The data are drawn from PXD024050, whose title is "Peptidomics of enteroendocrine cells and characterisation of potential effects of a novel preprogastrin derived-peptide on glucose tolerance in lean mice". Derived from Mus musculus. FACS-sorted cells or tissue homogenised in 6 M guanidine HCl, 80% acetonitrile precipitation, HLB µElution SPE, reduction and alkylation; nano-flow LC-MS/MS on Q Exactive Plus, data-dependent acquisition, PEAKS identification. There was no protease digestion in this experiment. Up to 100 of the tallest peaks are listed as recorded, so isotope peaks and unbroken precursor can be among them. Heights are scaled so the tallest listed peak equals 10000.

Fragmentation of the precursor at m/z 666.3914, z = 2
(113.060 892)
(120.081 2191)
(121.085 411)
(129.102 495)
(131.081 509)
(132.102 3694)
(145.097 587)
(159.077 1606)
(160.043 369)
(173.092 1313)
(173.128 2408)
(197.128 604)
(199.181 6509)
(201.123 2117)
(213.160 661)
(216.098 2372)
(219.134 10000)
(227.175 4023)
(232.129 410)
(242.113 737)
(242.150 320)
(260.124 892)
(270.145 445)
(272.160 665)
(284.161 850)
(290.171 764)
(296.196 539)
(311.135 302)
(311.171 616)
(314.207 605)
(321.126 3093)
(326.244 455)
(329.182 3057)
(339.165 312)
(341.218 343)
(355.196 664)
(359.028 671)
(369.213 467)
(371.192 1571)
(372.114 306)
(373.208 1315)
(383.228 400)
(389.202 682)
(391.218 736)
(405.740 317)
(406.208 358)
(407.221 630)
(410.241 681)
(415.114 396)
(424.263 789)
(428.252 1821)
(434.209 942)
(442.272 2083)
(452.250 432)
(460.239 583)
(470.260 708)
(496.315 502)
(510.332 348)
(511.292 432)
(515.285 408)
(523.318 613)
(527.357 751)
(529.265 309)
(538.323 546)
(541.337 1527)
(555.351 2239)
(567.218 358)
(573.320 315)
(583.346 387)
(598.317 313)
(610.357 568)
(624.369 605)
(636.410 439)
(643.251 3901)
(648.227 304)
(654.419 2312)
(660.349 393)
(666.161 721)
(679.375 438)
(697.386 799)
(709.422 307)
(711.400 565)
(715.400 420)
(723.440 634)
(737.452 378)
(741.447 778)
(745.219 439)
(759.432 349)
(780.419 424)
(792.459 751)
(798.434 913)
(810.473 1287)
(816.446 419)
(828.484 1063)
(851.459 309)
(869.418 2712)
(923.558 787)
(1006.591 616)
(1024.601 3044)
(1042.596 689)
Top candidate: LISQIVSSITASL
ID confidence: secure, 99%
Modifications: none | Elemental formula: C59H106N14O20 | Monoisotopic mass: 1330.7708 Da | Precursor error: -1.9 ppm | Intensity explained: 57% | Bond coverage: 10 of 12 | Residues the ladder does not order: Q4-I5
Labelled peaks:
mz,ion
132.102,y1
219.134,y2
290.171,y3
391.218,y4
227.175,b2
314.207,b3
555.351,b5
654.419,b6
741.447,b7
828.484,b8
201.123,y2-H2O
272.160,y3-H2O
373.208,y4-H2O
573.320,y6-H2O
660.349,y7-H2O
759.432,y8-H2O
296.196,b3-H2O
538.323,b5-NH3
636.410,b6-H2O
723.440,b7-H2O
810.473,b8-H2O
923.558,b9-H2O
1024.601,b10-H2O
199.181,a2
527.357,a5
131.081,internal-AS-CO
145.097,internal-TA-CO
159.077,internal-AS
173.092,internal-TA
213.160,internal-IV
216.098,internal-SQ
242.113,internal-TAS-H2O
242.150,internal-QI
260.124,internal-TAS
311.171,internal-ISQ-H2O
329.182,internal-ISQ
341.218,internal-QIV
389.202,internal-SSIT
428.252,internal-SQIV